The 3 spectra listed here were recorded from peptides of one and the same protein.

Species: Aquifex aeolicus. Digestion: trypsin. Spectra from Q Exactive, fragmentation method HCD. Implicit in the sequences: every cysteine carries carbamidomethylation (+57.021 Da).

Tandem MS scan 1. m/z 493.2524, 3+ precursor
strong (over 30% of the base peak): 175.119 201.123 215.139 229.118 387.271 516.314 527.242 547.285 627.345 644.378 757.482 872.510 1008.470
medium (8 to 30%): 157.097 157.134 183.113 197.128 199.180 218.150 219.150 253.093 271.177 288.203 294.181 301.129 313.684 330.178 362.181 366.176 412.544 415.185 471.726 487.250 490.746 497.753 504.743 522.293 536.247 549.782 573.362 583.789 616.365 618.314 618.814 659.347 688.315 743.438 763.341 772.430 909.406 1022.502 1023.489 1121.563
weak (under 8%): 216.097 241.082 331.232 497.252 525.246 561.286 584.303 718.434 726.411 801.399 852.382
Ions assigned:
- 294.181: y2 +FK
- 522.293: y4 +DL
- 659.347: y5 +H
- 330.178: y5 2+
- 772.430: y6 +L
- 549.782: y8 2+ +YY
- 618.314: y9 2+ +H
- 412.544: y9 3+
- 536.247: b8 2+
- 362.181: b3-H2O
- 525.246: b4-H2O
- 688.315: b5-H2O
- 801.399: b6-H2O
- 527.242: b8-H2O 2+
- 583.789: b9-H2O 2+
- 215.139: a2
- 487.250: prec-H2O 3+
- 366.176: int. LHD
- 618.814: y9 2+ iso1
Candidate peptides:
  EIHYYLHDLFK (confidence 99%)

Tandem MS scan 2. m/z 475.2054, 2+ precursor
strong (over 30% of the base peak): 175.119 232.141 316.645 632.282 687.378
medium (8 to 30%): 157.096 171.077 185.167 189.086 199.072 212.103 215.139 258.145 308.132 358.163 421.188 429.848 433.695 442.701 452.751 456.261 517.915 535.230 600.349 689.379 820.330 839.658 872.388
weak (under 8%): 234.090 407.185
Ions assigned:
- 175.119: y1 +R
- 421.188: y3 +MD
- 535.230: y4 +N
- 632.282: y5 +P
- 316.645: y5 2+
- 308.132: y5-NH3 2+
- 358.163: y6-H2O 2+
- 199.072: b2-H2O
- 189.086: a2
- 212.103: int. PN
Candidate peptides:
  ESTPNMDR (confidence 99%)

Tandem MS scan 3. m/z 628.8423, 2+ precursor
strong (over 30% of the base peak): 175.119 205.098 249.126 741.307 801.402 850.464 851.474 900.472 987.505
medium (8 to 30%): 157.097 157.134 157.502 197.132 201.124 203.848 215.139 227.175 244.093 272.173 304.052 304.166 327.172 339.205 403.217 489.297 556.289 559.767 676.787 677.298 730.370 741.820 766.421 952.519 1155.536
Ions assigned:
- 175.119: y1 +R
- 272.173: y2 +P
- 403.217: y3 +M
- 730.370: y6 +NNV
- 801.402: y7 +A
- 900.472: y8 +V
- 987.505: y9 +S
- 157.097: b2 +GV
- 339.205: b4-H2O
- 201.124: int. IS
Candidate peptides:
  GVISVANNVMPR (confidence 99%)

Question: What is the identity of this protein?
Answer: 4-hydroxy-tetrahydrodipicolinate synthase (dapA, O67216).

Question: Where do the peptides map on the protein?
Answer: ESTPNMDR (162-169), GVISVANNVMPR (201-212), EIHYYLHDLFK (231-241).

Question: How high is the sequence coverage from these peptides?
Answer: Out of 294 residues, 31; that is 11%.